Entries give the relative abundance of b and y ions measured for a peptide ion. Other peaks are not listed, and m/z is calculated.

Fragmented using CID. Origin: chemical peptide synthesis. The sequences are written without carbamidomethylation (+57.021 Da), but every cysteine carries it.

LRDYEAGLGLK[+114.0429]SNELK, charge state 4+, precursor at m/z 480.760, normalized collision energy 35
147.113 (2) (y1)
252.145 (1) (y4++)
260.197 (21) (y2)
270.192 (3) (b2)
274.645 (2) (b4++)
278.156 (4) (y6+++)
295.661 (3) (y5++)
315.850 (6) (y7+++)
334.857 (5) (y8+++)
339.166 (48) (b5++)
372.552 (10) (y9+++)
374.685 (59) (b6++)
385.219 (9) (b3)
389.239 (8) (y3)
391.559 (22) (y10+++)
403.196 (16) (b7++)
415.238 (56) (y11+++)
416.730 (20) (y6++)
444.242 (18) (b11+++)
458.253 (3) (y12+++)
459.738 (69) (b8++)
473.272 (12) (y7++)
488.248 (5) (b9++)
501.783 (100) (y8++)
503.282 (10) (y4)
511.267 (3) (b13+++)
512.607 (2) (y13+++)
544.790 (9) (b10++)
548.283 (18) (b4)
550.949 (3) (y14+++)
554.281 (5) (b14+++)
558.325 (22) (y9++)
586.835 (92) (y10++)
590.314 (29) (y5)
591.976 (3) (b15+++)
602.983 (4) (y15+++)
622.354 (89) (y11++)
665.859 (6) (b11++)
677.325 (28) (b5)
686.875 (10) (y12++)
748.362 (11) (b6)
768.407 (1) (y13++)
805.384 (14) (b7)
830.918 (2) (b14++)
832.452 (3) (y6)
975.489 (1) (b9)

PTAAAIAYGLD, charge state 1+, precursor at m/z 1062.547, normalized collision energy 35
341.182 (3) (b4)
412.219 (9) (b5)
467.214 (2) (y4)
525.303 (31) (b6)
596.340 (32) (b7)
651.335 (6) (y6)
722.372 (3) (y7)
759.404 (54) (b8)
793.409 (3) (y8)
816.425 (60) (b9)
864.446 (2) (y9)
929.509 (100) (b10)

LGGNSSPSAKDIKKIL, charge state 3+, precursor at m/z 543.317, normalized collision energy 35
171.113 (3) (b2)
228.134 (2) (b3)
245.186 (2) (y2)
307.734 (6) (y5++)
342.177 (3) (b4)
373.281 (6) (y3)
429.209 (3) (b5)
450.233 (2) (b10++)
464.813 (6) (y8++)
501.376 (4) (y4)
508.329 (4) (y9++)
516.241 (2) (b6)
556.856 (6) (y10++)
600.372 (16) (y11++)
614.460 (4) (y5)
628.336 (3) (b13++)
643.888 (25) (y12++)
692.383 (17) (b14++)
700.326 (4) (b8)
700.909 (14) (y13++)
729.487 (69) (y6)
748.925 (18) (b15++)
757.930 (100) (y15++)
1014.485 (2) (b11)

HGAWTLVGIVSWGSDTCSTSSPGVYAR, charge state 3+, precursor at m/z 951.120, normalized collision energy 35
409.219 (27) (y3)
468.259 (2) (b9++)
508.288 (2) (y4)
517.793 (2) (b10++)
553.252 (1) (b5)
561.309 (1) (b11++)
565.309 (2) (y5)
592.772 (1) (y11++)
643.296 (2) (y12++)
662.362 (100) (y6)
666.336 (3) (b6)
682.859 (2) (b13++)
744.325 (2) (y14++)
749.394 (37) (y7)
765.404 (16) (b7)
772.836 (6) (y15++)
822.426 (5) (b8)
834.412 (14) (b16++)
836.426 (19) (y8)
865.876 (11) (y16++)
909.392 (16) (y17++)
914.428 (5) (b17++)
935.510 (25) (b9)
937.474 (7) (y9)
958.926 (2) (y18++)
1008.468 (10) (b19++)
1024.506 (13) (y10)
1034.578 (28) (b10)
1043.979 (8) (y20++)
1051.984 (27) (b20++)
1093.513 (2) (y21++)
1095.500 (61) (b21++)
1121.610 (8) (b11)
1144.026 (2) (b22++)
1150.055 (1) (y22++)
1172.537 (3) (b23++)
1184.536 (7) (y11)
1222.071 (83) (b24++)
1285.584 (6) (y12)
1293.618 (2) (y24++)
1303.603 (27) (b25++)
1307.690 (9) (b12)
1339.121 (5) (b26++)
1364.711 (3) (b13)
1400.611 (1) (y13)
1451.743 (2) (b14)
1487.643 (2) (y14)
1544.665 (4) (y15)
1566.770 (3) (b15)
1667.818 (1) (b16)

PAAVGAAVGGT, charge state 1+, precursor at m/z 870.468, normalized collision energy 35
339.203 (7) (b4)
396.224 (6) (b5)
467.261 (19) (b6)
532.273 (7) (y7)
538.298 (64) (b7)
631.341 (9) (y8)
637.367 (100) (b8)
694.388 (35) (b9)
702.378 (8) (y9)
751.410 (34) (b10)

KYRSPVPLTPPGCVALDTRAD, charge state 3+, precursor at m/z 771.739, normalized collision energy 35
462.231 (21) (y4)
471.282 (4) (b8++)
521.806 (8) (b9++)
570.332 (4) (b10++)
577.258 (3) (y5)
587.780 (3) (y11++)
636.306 (100) (y12++)
647.369 (1) (b12++)
686.830 (3) (y13++)
690.342 (3) (y6)
727.385 (6) (b13++)
731.420 (11) (b6)
743.372 (3) (y14++)
761.379 (5) (y7)
791.898 (5) (y15++)
812.437 (4) (b15++)
828.473 (1) (b7)
860.447 (3) (y8)
868.979 (4) (b16++)
926.493 (21) (b17++)
941.557 (5) (b8)
1011.525 (1) (y19++)
1020.478 (1) (y9)
1042.604 (17) (b9)
1077.499 (2) (y10)
1093.057 (4) (y20++)
1174.552 (8) (y11)
1271.605 (10) (y12)
1372.653 (1) (y13)

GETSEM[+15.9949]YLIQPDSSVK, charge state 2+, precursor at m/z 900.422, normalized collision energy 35
420.245 (5) (y4)
632.325 (100) (y6)
648.829 (2) (y11++)
651.229 (3) (b6)
756.866 (3) (y13++)
760.384 (66) (y7)
807.390 (6) (y14++)
814.292 (7) (b7)
873.468 (29) (y8)
927.376 (14) (b8)
986.552 (16) (y9)
1040.460 (45) (b9)
1149.615 (10) (y10)
1168.519 (47) (b10)
1265.572 (1) (b11)
1296.650 (8) (y11)
1380.599 (2) (b12)
1425.693 (1) (y12)
1467.631 (1) (b13)
1653.731 (3) (b15)